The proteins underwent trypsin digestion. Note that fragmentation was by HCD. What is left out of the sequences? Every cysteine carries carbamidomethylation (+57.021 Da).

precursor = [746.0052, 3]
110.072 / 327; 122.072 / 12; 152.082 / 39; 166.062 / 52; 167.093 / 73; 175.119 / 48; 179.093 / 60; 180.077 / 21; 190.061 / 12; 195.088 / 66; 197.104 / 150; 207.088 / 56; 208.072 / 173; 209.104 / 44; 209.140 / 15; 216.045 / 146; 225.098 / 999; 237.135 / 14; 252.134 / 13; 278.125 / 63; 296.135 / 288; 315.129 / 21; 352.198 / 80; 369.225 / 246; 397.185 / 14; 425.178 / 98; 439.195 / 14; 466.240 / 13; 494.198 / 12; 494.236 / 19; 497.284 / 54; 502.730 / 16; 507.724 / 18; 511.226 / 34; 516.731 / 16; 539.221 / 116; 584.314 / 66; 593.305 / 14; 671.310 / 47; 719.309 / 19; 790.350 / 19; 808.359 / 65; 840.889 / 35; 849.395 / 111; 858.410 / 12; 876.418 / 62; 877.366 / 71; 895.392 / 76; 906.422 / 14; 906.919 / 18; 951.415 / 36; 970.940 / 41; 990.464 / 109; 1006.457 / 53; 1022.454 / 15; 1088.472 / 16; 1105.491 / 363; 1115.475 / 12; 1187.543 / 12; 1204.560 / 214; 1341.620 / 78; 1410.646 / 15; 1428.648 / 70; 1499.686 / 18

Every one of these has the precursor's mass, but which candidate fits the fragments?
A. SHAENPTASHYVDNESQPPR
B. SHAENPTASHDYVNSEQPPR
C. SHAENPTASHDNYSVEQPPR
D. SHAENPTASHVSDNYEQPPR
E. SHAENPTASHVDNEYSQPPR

E, sequence SHAENPTASHVDNEYSQPPR. Number of matched b and y ions: 20 for A, 19 for B, 19 for C, 20 for D and 23 for E.

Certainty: very strong, 99%
Assignments:
- 175.119: y1
- 369.225: y3
- 497.284: y4
- 584.314: y5
- 876.418: y7
- 990.464: y8
- 1105.491: y9
- 1204.560: y10
- 1341.620: y11
- 671.310: y11^2
- 1428.648: y12
- 1499.686: y13
- 849.395: y15^2
- 906.422: y16^2
- 970.940: y17^2
- 1006.457: y18^2
- 225.098: b2
- 296.135: b3
- 425.178: b4
- 539.221: b5
- 808.359: b8
- 895.392: b9
- 516.731: b10^2
- 352.198: y3-17
- 858.410: y7-18
- 1088.472: y9-17
- 1187.543: y10-17
- 1410.646: y12-18
- 840.889: y15-17^2
- 207.088: b2-18
- 278.125: b3-18
- 719.309: b7-18
- 790.350: b8-18
- 439.195: b9-18^2
- 507.724: b10-18^2
- 197.104: a2
- 397.185: a4
- 511.226: a5
- 209.104: int(HA)
- 209.140: int(HV-28)
- 237.135: int(HV)
- 315.129: int(AEN)
- 494.236: int(PTASH)
- 593.305: int(PTASHV)
- 110.072: immonium H
- 906.919: y16^2 iso1